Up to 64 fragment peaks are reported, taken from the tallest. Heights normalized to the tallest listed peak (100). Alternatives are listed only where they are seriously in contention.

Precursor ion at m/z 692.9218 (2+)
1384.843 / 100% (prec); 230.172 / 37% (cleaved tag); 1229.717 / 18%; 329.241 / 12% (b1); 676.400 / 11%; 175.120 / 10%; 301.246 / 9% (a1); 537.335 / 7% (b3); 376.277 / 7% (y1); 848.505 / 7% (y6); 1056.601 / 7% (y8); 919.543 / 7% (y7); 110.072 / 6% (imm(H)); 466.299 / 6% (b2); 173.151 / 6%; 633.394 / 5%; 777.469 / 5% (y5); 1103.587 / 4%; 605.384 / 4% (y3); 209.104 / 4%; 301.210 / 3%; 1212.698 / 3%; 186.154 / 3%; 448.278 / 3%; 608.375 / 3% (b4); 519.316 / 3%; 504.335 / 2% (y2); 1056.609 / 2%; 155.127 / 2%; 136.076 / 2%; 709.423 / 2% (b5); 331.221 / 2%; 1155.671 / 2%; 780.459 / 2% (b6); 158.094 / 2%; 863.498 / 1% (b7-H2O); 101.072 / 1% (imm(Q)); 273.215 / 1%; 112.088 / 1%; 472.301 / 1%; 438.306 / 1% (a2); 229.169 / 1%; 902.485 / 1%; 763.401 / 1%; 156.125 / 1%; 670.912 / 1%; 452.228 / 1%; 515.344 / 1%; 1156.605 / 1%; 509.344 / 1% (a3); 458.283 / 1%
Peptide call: [+229.1629]-VHAATATQK[+229.1629]
Estimated probability: 99%
Lower-ranked matches: nothing close
Modifications: a TMT 6/10/11-plex tag on the N-terminus and a TMT 6/10/11-plex tag on K9 | Precursor error: +3.6 ppm | Share of listed intensity explained: 70% | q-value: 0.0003 | Organism: Cupriavidus necator

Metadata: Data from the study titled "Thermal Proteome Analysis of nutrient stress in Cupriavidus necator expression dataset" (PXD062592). The origin of the sample is Cupriavidus necator H16. The sample: strain: H16; material: cells. The peptides come from proteins digested with trypsin. The instrument used was Q Exactive. Note that fragments of known charge are reported as if singly charged.